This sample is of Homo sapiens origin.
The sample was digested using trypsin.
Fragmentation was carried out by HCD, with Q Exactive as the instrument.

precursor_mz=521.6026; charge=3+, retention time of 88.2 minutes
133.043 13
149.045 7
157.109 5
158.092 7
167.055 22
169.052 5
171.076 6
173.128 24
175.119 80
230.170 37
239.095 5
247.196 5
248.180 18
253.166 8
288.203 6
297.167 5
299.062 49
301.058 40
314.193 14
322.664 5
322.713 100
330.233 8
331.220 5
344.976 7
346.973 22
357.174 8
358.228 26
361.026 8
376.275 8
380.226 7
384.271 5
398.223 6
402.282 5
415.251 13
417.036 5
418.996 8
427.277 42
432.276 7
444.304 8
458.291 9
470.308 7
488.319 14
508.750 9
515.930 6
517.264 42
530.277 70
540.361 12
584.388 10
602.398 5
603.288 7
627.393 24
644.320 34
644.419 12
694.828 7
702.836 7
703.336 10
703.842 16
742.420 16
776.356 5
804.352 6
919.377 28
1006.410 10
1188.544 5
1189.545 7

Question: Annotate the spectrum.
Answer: 133.043 (C(cam) immonium) | 157.109 (y1-H2O) | 158.092 (y1-NH3) | 175.119 (y1) | 230.170 (tag ion) | 314.193 (y2-NH3) | 322.713 (y5++) | 330.233 (a1) | 331.220 (y2) | 358.228 (b1) | 380.226 (y6++) | 398.223 (b2-NH3) | 415.251 (b2) | 427.277 (y3-NH3) | 444.304 (y3) | 470.308 (int SIIR) | 508.750 (y8-NH3++) | 515.930 (prec-NH3+++) | 517.264 (y8++) | 530.277 (b3) | 540.361 (y4-NH3) | 603.288 (y10++) | 627.393 (y5-NH3) | 644.320 (b4) | 644.419 (y5) | 742.420 (y6-NH3) | 776.356 (a5) | 804.352 (b5) | 919.377 (b6) | 1006.410 (b7) | 1188.544 (y10-NH3) | 1189.545 (y10-NH3 iso1)

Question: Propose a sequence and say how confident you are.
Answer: [+229.1629]-QGDNC[+57.0215]DSIIRR (firm, 99%)

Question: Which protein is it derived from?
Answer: Leucine--tRNA ligase, cytoplasmic (LARS1, Q9P2J5), residues 1089 to 1099.

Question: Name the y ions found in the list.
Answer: y1, y2, y3, y5, y6, y8 and y10.